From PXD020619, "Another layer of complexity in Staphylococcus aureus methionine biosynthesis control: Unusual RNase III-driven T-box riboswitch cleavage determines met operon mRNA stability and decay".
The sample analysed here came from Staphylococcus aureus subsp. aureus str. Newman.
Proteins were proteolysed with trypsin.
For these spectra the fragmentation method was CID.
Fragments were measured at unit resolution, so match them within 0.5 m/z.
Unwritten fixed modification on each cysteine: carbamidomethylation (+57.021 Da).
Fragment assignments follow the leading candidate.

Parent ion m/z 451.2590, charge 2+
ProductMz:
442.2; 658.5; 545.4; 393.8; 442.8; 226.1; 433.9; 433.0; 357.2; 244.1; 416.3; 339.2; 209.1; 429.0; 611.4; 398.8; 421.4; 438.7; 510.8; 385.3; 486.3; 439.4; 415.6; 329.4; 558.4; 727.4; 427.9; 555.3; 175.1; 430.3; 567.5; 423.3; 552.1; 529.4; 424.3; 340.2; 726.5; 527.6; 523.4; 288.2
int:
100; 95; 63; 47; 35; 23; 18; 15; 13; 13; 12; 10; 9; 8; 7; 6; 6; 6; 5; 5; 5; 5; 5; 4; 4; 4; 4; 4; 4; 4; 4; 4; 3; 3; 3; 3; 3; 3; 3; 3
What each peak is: {"175.1": "y1+ +R", "288.2": "y2+ +L", "416.3": "y3+ +Q", "545.4": "y4+ +E", "658.5": "y5+ +I", "393.8": "y6++ +K", "244.1": "b2+ +DK", "357.2": "b3+ +I", "486.3": "b4+ +E", "727.4": "b6+ +QL", "226.1": "b2-H2O+", "339.2": "b3-H2O+", "329.4": "a3+", "442.2": "p-H2O++"}
ID: DKIEQLR (0.98)
Modifications: none
Elemental formula: C38H68N12O13
Monoisotopic mass: 900.5029 Da
Precursor error: +0.6 ppm
Matched intensity: 70%
Backbone bonds with an ion: 6 of 6
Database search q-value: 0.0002
Taxon: Staphylococcus aureus
Precursor neutral mass: 900.503 Da